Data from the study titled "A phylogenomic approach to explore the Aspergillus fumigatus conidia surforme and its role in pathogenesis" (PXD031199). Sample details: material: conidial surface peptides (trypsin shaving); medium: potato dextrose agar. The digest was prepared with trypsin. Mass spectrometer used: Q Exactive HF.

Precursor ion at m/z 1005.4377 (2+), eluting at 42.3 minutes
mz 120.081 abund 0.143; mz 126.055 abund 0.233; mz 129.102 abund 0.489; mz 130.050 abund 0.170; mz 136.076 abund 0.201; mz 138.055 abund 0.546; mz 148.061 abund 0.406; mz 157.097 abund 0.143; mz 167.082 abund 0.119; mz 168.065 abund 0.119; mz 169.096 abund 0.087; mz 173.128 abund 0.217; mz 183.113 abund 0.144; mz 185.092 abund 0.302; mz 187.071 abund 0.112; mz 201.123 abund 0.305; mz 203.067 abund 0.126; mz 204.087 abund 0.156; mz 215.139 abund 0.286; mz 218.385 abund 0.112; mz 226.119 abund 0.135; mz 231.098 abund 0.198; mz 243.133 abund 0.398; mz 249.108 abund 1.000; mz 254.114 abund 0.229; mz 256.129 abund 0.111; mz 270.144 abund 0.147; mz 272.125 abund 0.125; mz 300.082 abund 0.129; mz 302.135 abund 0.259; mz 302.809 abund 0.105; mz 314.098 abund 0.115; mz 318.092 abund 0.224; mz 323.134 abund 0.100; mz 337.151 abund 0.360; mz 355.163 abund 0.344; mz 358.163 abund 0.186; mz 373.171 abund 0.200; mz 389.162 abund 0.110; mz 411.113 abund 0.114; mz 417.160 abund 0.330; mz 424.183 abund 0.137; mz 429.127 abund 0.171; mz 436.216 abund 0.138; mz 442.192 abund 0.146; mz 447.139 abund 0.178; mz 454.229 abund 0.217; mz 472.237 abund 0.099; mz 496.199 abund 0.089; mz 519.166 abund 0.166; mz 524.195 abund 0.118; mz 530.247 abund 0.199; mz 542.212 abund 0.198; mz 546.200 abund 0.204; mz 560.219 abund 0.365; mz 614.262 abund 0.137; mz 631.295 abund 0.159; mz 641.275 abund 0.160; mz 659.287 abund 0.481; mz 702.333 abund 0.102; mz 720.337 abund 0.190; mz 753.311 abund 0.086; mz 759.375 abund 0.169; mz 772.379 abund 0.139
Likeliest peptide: LEDSDVIDDSNSPSSTVTE
Reliability: good
Chemical formula: C80H128N20O40
Share of listed intensity explained: 46%
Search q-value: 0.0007
Measured neutral mass: 2008.861 Da
Cleavage: one end was not made by the enzyme
Order not fixed by the main ion series: L1-E2, S4-D5, D8-S12, P13-V17
Interpreted peaks:
130.050	y(1)-H2O
148.061	y(1)
215.139	a(2)
231.098	y(2)-H2O
243.133	b(2)
249.108	y(2)
254.114	int(SPS-H2O)
272.125	int(SPS)
300.082	int(DSD-H2O)
302.135	int(SDV)
318.092	int(DSD)
358.163	b(3)
373.171	int(PSST)
417.160	int(DSDV)
447.139	int(EDSD)
472.237	int(PSSTV)
542.212	b(5)-H2O
560.219	b(5)
631.295	a(6)
641.275	b(6)-H2O
659.287	b(6)
702.333	y(7)-H2O
720.337	y(7)
772.379	b(7)